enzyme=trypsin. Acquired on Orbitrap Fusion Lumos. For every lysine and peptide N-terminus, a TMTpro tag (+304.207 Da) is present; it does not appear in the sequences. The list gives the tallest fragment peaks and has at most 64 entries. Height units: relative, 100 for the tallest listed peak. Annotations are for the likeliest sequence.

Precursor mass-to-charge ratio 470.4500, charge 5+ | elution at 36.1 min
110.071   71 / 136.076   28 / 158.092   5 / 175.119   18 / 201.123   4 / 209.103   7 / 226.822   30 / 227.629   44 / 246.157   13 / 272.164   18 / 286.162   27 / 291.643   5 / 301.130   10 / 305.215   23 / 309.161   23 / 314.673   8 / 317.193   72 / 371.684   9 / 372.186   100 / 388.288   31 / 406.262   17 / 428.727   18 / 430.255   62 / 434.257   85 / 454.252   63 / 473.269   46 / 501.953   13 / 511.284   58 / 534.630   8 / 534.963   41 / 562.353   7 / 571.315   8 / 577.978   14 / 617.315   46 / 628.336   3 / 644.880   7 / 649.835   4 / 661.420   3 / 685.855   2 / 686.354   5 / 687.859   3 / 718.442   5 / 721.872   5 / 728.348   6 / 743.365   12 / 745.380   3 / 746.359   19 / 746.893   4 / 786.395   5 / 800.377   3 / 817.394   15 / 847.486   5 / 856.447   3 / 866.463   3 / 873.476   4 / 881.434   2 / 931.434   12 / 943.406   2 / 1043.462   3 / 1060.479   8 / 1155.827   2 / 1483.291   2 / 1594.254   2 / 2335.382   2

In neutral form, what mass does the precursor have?
The m/z less the proton mass (1.00728), all multiplied by 5, is 2347.214 Da.

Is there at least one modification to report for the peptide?
No, none.

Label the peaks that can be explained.
175.12: y1 +R
246.16: y2 +A
317.19: y3 +A
454.25: y4 +H
227.63: y4(2+)
617.32: y5 +Y
309.16: y5(2+)
746.36: y6 +E
817.39: y7 +A
931.43: y8 +N
1060.48: y9 +E
746.89: y10(2+) +K
434.26: b1 +E
571.32: b2 +H
286.16: b2(2+)
628.34: b3 +G
314.67: b3(2+)
743.37: b4 +D
372.19: b4(2+)
856.45: b5 +L
428.73: b5(2+)
644.88: b6(2+) +K
430.26: b6(3+)
473.27: b7(3+) +E
511.28: b8(3+) +N
534.96: b9(3+) +A
866.46: b10(2+) +E
577.98: b10(3+)
158.09: y1-17
728.35: y6-18
1043.46: y9-17
406.26: a1
209.10: internal-HA
301.13: internal-YH
562.35: internal-KE
661.42: internal-DLK
718.44: internal-GDLK
110.07: immonium H
136.08: immonium Y
305.22: intact tag

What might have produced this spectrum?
{"EHGDLKENAEYHAAR": "confident"}

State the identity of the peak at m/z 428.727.
The peak at m/z 428.727 belongs to b5(2+), i.e. the first 5 residues (EHGDL), charge 2+.

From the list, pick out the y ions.
y1, y2, y3, y4, y5, y6, y7, y8, y9 and y10.